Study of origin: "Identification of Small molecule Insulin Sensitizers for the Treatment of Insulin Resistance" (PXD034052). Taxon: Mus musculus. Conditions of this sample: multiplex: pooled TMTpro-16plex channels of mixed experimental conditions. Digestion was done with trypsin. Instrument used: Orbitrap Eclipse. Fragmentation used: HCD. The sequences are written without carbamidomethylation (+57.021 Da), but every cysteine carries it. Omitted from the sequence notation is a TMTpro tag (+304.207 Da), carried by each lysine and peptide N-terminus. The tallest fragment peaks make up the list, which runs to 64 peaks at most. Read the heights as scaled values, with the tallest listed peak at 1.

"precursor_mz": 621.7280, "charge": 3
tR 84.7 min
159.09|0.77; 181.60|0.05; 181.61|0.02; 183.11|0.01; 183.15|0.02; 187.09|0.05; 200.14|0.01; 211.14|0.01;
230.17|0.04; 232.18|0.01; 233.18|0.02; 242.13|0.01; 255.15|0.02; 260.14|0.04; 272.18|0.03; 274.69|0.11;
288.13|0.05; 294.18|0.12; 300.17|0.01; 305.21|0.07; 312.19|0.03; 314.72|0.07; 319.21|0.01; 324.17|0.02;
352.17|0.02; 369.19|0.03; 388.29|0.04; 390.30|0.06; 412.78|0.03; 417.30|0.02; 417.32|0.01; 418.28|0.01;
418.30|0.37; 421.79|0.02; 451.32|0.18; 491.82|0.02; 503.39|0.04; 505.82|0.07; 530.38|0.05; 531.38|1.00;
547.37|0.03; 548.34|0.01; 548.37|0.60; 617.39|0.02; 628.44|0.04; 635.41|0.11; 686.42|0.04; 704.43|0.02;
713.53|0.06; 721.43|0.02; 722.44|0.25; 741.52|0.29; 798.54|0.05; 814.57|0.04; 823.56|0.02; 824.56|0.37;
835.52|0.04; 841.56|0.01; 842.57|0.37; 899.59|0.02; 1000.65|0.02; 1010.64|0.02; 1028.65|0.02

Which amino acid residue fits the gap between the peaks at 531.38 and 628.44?
The gap is 97.06, which matches proline (P), residue mass 97.05.

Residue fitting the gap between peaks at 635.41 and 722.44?
Taking the difference yields 87.03, in agreement with serine (S), residue mass 87.03.

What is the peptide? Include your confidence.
{"LLPLTWLSSPK": "very strong"}

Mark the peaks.
159.09 is Imm-W | 183.15 is int. LP-CO | 211.14 is int. LP | 260.14 is int. TW-CO | 272.18 is int. WL-CO | 274.69 is y2++ | 288.13 is int. TW | 294.18 is int. PLT-H2O | 300.17 is int. WL | 305.21 is intact tag | 312.19 is int. PLT | 390.30 is a1 | 418.30 is b1 | 451.32 is y1 | 503.39 is a2 | 531.38 is b2 | 548.37 is y2 | 617.39 is y3-H2O | 628.44 is b3 | 635.41 is y3 | 704.43 is y4-H2O | 713.53 is a4 | 722.44 is y4 | 741.52 is b4 | 814.57 is a5 | 824.56 is b5-H2O | 835.52 is y5 | 842.57 is b5 | 1000.65 is a6 | 1010.64 is b6-H2O | 1028.65 is b6